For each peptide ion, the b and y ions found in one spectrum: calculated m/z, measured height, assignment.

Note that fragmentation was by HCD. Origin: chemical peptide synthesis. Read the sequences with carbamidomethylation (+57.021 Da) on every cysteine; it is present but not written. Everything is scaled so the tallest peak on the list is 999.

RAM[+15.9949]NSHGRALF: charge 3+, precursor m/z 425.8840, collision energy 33
166.086	447	y1
188.094	53	b3²⁺
228.146	75	b2
245.116	17	b4²⁺
279.170	38	y2
288.632	33	b5²⁺
350.698	397	y6²⁺
357.161	29	b6²⁺
375.181	124	b3
385.672	10	b7²⁺
394.214	90	y7²⁺
451.236	30	y8²⁺
463.722	81	b8²⁺
489.224	192	b4
499.241	80	b9²⁺
506.309	30	y4
555.783	47	b10²⁺
560.272	7	y10²⁺
563.330	999	y5
576.256	126	b5
700.389	272	y6
787.421	38	y7
901.464	13	y8

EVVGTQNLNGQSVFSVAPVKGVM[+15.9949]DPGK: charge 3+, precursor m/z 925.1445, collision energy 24
147.113	95	y1
229.118	79	b2
301.187	999	y3
486.256	144	b5
522.281	148	y10²⁺
557.800	129	y11²⁺
614.314	169	b6
650.850	116	y13²⁺
817.435	193	y16²⁺
841.441	270	b8
909.975	481	y18²⁺
966.996	954	y19²⁺
1023.538	492	y20²⁺
1080.560	683	y21²⁺
1114.593	236	y11
1144.589	267	y22²⁺
1223.623	471	y24²⁺
1273.158	120	y25²⁺

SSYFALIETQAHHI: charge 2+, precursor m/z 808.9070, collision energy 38
269.161	999	y2
338.135	233	b3
406.220	506	y3
477.257	207	y4
706.363	361	y6
835.406	623	y7
948.490	547	y8
1061.574	431	y9
1132.611	258	y10

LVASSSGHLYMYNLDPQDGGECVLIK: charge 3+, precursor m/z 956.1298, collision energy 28
147.113	142	y1
213.160	171	b2
260.197	87	y2
284.197	81	b3
373.281	63	y3
608.306	999	y11²⁺
632.380	28	y5
665.819	81	y12²⁺
712.337	102	b13²⁺
739.373	66	b8
826.393	47	b15²⁺
852.457	77	b9
875.466	162	y8
990.492	220	y9
1015.521	105	b10
1146.561	146	b11
1215.604	566	y11
1248.580	106	y22²⁺
1304.096	45	b24²⁺
1309.625	124	b12
1327.615	76	y24²⁺
1330.631	154	y12
1423.667	121	b13
1536.752	85	b14
1651.778	180	b15

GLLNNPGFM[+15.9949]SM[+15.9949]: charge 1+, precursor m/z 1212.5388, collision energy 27
166.053	2	y1
171.113	3	b2
253.085	13	y2
284.197	4	b3
398.240	4	b4
400.121	40	y3
512.283	16	b5
547.189	34	y4
604.211	11	y5
609.336	14	b6
666.357	18	b7
701.263	999	y6
813.425	57	b8
815.306	94	y7
929.349	22	y8
960.461	60	b9
1042.433	16	y9
1047.493	24	b10

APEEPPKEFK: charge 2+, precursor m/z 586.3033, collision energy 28
147.113	106	y1
169.097	205	b2
294.181	210	y2
298.140	139	b3
373.216	64	y6²⁺
423.224	29	y3
427.182	309	b4
502.258	44	y8²⁺
513.251	23	b9²⁺
524.235	19	b5
550.785	999	y9²⁺
648.372	50	y5
745.424	793	y6
749.383	17	b7
874.467	152	y7
878.425	126	b8
1003.509	250	y8
1025.494	59	b9
1100.562	22	y9